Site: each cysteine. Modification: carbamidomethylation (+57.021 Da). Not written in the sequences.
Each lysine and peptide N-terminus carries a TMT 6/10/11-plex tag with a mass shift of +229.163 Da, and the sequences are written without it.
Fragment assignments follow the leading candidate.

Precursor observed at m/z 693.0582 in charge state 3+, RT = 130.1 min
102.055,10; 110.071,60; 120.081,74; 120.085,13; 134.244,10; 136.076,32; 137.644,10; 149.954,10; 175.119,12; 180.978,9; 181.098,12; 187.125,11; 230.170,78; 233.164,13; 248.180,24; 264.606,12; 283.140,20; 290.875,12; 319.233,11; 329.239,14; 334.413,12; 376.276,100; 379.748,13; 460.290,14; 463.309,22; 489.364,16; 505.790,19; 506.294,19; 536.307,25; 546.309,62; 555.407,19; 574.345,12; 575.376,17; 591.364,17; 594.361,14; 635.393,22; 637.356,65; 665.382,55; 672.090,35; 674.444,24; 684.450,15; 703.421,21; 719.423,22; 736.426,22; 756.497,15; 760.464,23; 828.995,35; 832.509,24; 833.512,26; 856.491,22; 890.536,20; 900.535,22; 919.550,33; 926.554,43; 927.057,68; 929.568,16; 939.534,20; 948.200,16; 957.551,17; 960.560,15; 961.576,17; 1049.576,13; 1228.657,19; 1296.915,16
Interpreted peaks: [(376.276, "y1 +K"), (536.307, "y2 +C"), (637.356, "y3 +T"), (736.426, "y4 +V"), (1049.576, "y7 +EAL"), (555.407, "b3 +LLV"), (684.450, "b4 +E"), (856.491, "b6 +DG"), (957.551, "b7 +T"), (1228.657, "b10 +AEA"), (939.534, "b7-18"), (102.055, "imm. E"), (230.170, "intact tag")]
Best hit: LLVEDGTAEALVTCK
Probability: 99%
Runners-up: none
Modifications: only the fixed ones
Elemental formula: C85[13C]8H159N19[15N]2O29S
Error: -0.7 ppm
Share of listed intensity explained: 27%
Cleavages seen: 10 of 14
Protein match: CST complex subunit CTC1 (CTC1, A0ABI8AJV6)
Protein positions: 1075-1089
Order taken from the database: L1-V3, D5-G6, E9-A10

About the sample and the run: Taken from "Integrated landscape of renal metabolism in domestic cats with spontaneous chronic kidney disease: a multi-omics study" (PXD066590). Organism: Felis catus. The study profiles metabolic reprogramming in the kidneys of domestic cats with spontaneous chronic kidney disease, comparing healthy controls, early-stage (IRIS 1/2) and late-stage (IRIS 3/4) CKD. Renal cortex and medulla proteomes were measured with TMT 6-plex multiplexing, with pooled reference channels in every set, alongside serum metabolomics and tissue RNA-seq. Sample conditions: material: kidney medulla. For digestion, trypsin was used. The mass spectrometer used for acquisition was Orbitrap Fusion Lumos.